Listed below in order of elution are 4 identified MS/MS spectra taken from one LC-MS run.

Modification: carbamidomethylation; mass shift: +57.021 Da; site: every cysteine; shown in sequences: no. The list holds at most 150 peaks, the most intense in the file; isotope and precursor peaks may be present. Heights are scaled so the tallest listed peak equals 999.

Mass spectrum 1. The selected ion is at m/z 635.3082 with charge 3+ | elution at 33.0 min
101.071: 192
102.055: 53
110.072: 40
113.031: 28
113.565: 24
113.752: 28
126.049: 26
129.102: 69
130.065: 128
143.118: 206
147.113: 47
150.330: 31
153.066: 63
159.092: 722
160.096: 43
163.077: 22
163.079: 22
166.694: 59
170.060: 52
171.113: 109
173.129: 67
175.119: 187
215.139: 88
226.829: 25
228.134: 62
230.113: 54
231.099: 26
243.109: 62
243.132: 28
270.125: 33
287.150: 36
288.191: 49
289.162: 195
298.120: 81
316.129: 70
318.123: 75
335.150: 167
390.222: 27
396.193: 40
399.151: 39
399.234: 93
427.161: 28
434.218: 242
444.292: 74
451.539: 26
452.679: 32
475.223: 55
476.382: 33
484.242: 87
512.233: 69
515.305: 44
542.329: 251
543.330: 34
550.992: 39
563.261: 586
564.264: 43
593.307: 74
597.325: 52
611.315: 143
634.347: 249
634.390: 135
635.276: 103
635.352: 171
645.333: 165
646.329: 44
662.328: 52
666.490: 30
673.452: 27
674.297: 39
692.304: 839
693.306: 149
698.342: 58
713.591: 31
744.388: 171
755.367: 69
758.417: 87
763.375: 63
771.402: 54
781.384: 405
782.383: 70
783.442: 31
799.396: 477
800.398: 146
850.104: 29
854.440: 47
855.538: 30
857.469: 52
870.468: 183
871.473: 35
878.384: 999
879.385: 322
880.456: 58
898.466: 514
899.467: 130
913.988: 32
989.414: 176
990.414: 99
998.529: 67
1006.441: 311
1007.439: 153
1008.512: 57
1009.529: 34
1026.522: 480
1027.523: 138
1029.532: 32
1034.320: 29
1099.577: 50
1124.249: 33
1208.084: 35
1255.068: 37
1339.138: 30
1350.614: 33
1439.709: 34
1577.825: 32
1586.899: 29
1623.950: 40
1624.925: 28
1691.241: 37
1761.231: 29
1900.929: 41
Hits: {"EIRPN[Deamidated]STVQWEEVCR": "99%"}
Fragment annotation: imm(Q) at 101.071, a1 at 102.055, imm(W) at 159.092, imm(W)+i at 160.096, y1 at 175.119, a2 at 215.139, VQ internal at 228.134, b2 at 243.132, WE-H2O internal at 298.120, WE internal at 316.129, y2-NH3 at 318.123, y2 at 335.150, b3 at 399.234, y3 at 434.218, y4 at 563.261, y4+i at 564.264, b5-H2O at 593.307, b5 at 611.315, y5-H2O at 674.297, y5 at 692.304, y5+i at 693.306, b6 at 698.342, a7 at 771.402, b7-H2O at 781.384, b7-H2O+i at 782.383, b7 at 799.396, b7+i at 800.398, a8 at 870.468, a8+i at 871.473, y6 at 878.384, y6+i at 879.385, b8-H2O at 880.456, b8 at 898.466, b8+i at 899.467, y7-NH3 at 989.414, y7-NH3+i at 990.414, a9 at 998.529, y7 at 1006.441, y7+i at 1007.439, b9-H2O at 1008.512, b9 at 1026.522, b9+i at 1027.523

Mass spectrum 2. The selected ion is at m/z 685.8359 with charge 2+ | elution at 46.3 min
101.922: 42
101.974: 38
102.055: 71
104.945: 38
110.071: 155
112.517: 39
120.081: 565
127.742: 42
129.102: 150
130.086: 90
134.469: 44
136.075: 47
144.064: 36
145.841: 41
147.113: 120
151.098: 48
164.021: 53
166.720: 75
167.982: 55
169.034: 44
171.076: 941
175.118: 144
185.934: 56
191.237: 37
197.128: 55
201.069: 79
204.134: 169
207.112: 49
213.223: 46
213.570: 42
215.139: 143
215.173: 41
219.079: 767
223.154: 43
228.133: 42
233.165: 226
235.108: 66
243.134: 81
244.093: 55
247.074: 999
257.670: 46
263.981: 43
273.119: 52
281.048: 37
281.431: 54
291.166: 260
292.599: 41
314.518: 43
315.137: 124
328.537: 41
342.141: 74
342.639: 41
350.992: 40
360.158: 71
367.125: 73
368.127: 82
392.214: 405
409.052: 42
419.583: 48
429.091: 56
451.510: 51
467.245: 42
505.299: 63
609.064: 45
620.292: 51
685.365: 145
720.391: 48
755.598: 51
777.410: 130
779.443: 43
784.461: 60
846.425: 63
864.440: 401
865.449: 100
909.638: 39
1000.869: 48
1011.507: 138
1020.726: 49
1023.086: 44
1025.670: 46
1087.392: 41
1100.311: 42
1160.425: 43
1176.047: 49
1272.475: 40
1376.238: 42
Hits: {"N[Deamidated]MLFSGTNITSGK": "99%"}
Fragment annotation: imm(F) at 120.081, y1-H2O at 129.102, y1-NH3 at 130.086, y1 at 147.113, IT-H2O internal at 197.128, y2 at 204.134, FS-CO internal at 207.112, IT internal at 215.139, a2 at 219.079, NI internal at 228.133, FS internal at 235.108, b2 at 247.074, GTN internal at 273.119, y3 at 291.166, b3 at 360.158, y4 at 392.214, y5 at 505.299, y7 at 720.391, y8 at 777.410, y9-H2O at 846.425, y9 at 864.440, y9+i at 865.449, y10 at 1011.507

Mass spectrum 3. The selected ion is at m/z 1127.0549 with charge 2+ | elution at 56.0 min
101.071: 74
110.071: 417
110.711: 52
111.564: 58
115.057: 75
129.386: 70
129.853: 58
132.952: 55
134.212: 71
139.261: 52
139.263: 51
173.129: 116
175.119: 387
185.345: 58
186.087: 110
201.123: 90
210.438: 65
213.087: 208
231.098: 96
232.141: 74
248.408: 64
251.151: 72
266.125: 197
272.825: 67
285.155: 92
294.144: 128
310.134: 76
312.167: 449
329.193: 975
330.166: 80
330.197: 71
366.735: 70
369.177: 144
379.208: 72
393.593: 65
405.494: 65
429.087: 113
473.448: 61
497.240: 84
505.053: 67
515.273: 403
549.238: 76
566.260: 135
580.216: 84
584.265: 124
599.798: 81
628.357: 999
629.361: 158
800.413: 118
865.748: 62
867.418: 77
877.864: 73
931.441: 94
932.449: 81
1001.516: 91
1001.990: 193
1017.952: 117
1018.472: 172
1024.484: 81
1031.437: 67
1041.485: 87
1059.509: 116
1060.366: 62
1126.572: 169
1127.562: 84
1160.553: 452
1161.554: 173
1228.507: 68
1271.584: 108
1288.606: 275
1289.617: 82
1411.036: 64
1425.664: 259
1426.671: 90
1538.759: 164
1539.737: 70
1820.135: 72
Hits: {"ETVGQSLLHQTQMGDIWPGR": "99%"}
Fragment annotation: imm(Q) at 101.071, imm(H) at 110.071, TV-CO internal at 173.129, y1 at 175.119, GQ internal at 186.087, TV internal at 201.123, b2-H2O at 213.087, b2 at 231.098, y2 at 232.141, LH internal at 251.151, HQ internal at 266.125, VGQ internal at 285.155, y3-NH3 at 312.167, y3 at 329.193, b3 at 330.166, y3+i at 330.197, b4-H2O at 369.177, LHQ internal at 379.208, b5-H2O at 497.240, y4 at 515.273, b6-H2O at 584.265, y5 at 628.357, y5+i at 629.361, y7 at 800.413, y8 at 931.441, y8+i at 932.449, y9-H2O at 1041.485, y9 at 1059.509, y10 at 1160.553, y10+i at 1161.554, y11-NH3 at 1271.584, y11 at 1288.606, y11+i at 1289.617, y12 at 1425.664, y12+i at 1426.671, y13 at 1538.759

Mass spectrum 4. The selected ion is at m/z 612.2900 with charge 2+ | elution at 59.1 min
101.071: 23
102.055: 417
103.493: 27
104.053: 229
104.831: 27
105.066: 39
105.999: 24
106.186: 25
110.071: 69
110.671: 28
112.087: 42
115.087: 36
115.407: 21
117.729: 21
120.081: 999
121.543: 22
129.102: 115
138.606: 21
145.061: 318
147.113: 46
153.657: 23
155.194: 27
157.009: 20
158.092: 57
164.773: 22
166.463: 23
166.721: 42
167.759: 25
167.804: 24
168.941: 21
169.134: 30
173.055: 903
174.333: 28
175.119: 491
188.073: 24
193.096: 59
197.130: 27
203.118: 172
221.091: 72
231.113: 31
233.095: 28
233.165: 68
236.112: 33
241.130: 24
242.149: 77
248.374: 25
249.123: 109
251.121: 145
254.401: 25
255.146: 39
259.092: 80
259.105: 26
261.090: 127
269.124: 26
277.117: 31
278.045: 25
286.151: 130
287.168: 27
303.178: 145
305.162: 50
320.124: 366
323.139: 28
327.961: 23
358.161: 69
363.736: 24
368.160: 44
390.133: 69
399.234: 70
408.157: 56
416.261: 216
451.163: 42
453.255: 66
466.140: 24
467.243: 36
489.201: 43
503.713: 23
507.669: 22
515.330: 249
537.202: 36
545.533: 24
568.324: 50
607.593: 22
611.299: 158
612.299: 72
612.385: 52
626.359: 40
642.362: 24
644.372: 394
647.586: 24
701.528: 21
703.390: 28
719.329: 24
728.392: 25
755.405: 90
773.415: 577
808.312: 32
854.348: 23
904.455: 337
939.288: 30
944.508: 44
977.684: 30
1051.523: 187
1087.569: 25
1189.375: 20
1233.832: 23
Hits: {"[Carbamyl]-EFMEEVIQR": "99%"}
Fragment annotation: imm(Q) at 101.071, imm(E) at 102.055, imm(M) at 104.053, imm(R-NH3) at 112.087, imm(F) at 120.081, a1 at 145.061, y1-NH3 at 158.092, b1 at 173.055, y1 at 175.119, ME-CO internal at 233.095, IQ internal at 242.149, EE internal at 259.092, ME internal at 261.090, y2-NH3 at 286.151, y2 at 303.178, b2 at 320.124, EEV internal at 358.161, MEE internal at 390.133, y3-NH3 at 399.234, FME internal at 408.157, y3 at 416.261, b3 at 451.163, MEEV internal at 489.201, y4 at 515.330, FMEE internal at 537.202, y5-H2O at 626.359, y5 at 644.372, y6-H2O at 755.405, y6 at 773.415, b6 at 808.312, y7 at 904.455, y8 at 1051.523

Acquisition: This sample is of Homo sapiens origin. Experimental condition: clinical group: histologically normal; time: adult; material: platelets; extract: basic reversed-phase peptide fractionation; method: basic reversed-phase fractionation, LTQ Orbitrap Velos; fraction: 19. For digestion, trypsin was used. Acquired with HCD fragmentation.